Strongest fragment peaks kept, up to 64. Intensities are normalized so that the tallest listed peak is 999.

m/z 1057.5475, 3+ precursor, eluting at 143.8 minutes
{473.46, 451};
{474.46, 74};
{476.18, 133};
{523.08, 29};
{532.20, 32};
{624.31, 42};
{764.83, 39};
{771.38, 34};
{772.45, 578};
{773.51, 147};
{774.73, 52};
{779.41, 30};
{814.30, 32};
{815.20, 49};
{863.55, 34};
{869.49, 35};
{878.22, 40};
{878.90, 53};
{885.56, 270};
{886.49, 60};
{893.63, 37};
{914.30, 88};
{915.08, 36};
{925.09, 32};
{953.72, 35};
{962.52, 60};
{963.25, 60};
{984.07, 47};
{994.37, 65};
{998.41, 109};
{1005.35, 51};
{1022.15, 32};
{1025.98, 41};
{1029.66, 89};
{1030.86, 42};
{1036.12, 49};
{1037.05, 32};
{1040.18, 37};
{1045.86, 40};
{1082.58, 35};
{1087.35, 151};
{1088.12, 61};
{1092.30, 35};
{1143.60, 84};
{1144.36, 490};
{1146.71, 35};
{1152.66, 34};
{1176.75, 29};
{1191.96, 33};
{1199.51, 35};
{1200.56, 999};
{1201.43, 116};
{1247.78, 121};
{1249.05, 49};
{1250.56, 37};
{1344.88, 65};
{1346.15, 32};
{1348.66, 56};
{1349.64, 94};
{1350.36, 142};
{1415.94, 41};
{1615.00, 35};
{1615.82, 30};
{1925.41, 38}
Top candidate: [TMT6plex]-MN[Deamidated]GYEHTLAPLVAQAC[Carbamidomethyl]ADILPSDPK[TMT6plex] - 0.90
Calculated monoisotopic mass: 3169.6194 Da | Error: +0.4 ppm | Bond coverage: 13 of 24 | Residues the ladder does not order: M1-N2, G3-H6, T7-L8, P10-V12, A13-Q14, A15-C16, S22-D23, P24-K25
Peak annotations:
* 473.46 = y2
* 474.46 = y2 isotope
* 476.18 = b2
* 772.45 = y5 or y12^2
* 885.56 = y6
* 886.49 = y6 isotope
* 914.30 = y15^2 or b15^2
* 962.52 = b6
* 994.37 = b16^2
* 998.41 = y17^2
* 1029.66 = b17^2
* 1087.35 = b18^2
* 1143.60 = b19^2
* 1176.75 = b8
* 1200.56 = b20^2
* 1247.78 = b9
* 1249.05 = b21^2
* 1349.64 = b23^2
* 1415.94 = y11
* 1615.00 = y13
* 1615.82 = y13 isotope

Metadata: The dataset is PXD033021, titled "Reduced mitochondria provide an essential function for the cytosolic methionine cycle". Sample organism: Paratrimastix pyriformis. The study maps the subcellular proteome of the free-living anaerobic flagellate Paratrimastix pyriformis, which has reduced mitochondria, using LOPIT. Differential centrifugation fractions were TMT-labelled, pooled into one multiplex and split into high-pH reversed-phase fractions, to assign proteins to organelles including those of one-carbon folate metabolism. Recorded for this sample: material: cells; tmt channels: differential centrifugation subcellular fractions (LOPIT). Proteolysis: trypsin. The spectra come from Orbitrap Fusion, and fragmentation was by CID. Low-resolution MS/MS; allow 0.5 m/z on fragment masses.